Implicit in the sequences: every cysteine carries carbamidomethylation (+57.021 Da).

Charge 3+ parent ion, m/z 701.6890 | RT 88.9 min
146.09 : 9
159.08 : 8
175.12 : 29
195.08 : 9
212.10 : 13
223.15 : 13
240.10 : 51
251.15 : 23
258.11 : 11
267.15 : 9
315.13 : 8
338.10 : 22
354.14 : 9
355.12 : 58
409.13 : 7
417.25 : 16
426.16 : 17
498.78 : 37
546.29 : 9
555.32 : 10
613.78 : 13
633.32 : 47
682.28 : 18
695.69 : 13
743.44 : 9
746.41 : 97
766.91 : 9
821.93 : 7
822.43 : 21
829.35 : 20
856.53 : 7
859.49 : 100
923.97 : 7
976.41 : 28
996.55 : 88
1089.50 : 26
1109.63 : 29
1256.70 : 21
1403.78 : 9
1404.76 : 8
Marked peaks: 175.12 is y1, 417.25 is y3, 546.29 is y4, 633.32 is y5, 746.41 is y6, 859.49 is y7, 996.55 is y8, 498.78 is y8++, 1109.63 is y9, 555.32 is y9++, 1256.70 is y10, 766.91 is y12++, 923.97 is y15++, 821.93 is y13-H2O++, 822.43 is y13-NH3++, 240.10 is b2-NH3, 354.14 is b3-H2O, 355.12 is b3-NH3, 426.16 is b4-NH3, 682.28 is b6-H2O, 829.35 is b7-H2O, 976.41 is b8-H2O, 1089.50 is b9-H2O, 613.78 is b10-H2O++, 695.69 is parent-H2O+++, 223.15 is internal LH-CO, 251.15 is internal LH, 258.11 is internal QE, 315.13 is internal QDA
Proposed peptide: QQDAQEFFLHLLSELER
Reliability: near certain
Alternatives: none in contention
Modified residues: none; Calculated monoisotopic mass: 2102.0433 Da; Precursor error: +0.9 ppm; Intensity explained: 88%; Cleavages seen: 11 of 16; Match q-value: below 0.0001; From protein: ubiquitinyl hydrolase 1 (DPMN_125927, A0A9D4GZ72); Neutral mass: 2102.045 Da

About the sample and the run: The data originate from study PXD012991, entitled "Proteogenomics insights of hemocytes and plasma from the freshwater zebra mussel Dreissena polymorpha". Species of origin: Dreissena polymorpha. Proteins run briefly into SDS-PAGE, excised as a single band, trypsin digested; peptides analysed by LC-MS/MS on a Q Exactive HF. Digestion was done with trypsin.